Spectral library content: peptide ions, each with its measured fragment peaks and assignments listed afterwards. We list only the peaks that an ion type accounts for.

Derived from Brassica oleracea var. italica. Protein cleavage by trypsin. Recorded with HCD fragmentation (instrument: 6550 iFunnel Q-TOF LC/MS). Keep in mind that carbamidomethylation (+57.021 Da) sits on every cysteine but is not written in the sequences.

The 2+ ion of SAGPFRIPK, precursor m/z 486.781
70.066	584	P immonium
84.082	265	K-NH3 immonium
86.097	270	L/I immonium
127.086	167	int. GP-CO
129.102	383	y1-H2O
131.082	999	a2
147.113	176	y1
155.080	34	int. GP
159.075	452	b2
216.095	70	b3
226.155	187	y2-H2O
244.162	446	y2
330.710	60	y5 2+
357.250	82	y3
370.728	76	y6-NH3 2+
379.240	281	y6 2+
407.753	765	y7 2+
616.310	79	b6
660.415	29	y5
701.408	58	a7
729.396	106	b7
814.491	180	y7
Chance of being right: 95%

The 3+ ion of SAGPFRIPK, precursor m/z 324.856
60.046	729	S immonium
70.067	247	P immonium
84.082	52	K-NH3 immonium
86.097	384	L/I immonium
120.082	318	F immonium
129.102	296	y1-H2O
131.082	882	a2
132.083	112	a2 13C
147.113	13	y1
159.078	675	b2
198.088	30	b3-H2O
244.166	139	y2
318.859	35	prec-H2O 3+
319.188	31	prec-NH3 3+
330.714	59	y5 2+
379.236	160	y6 2+
407.748	999	y7 2+
443.263	174	y8 2+
458.253	52	int. GPFR
Chance of being right: 99%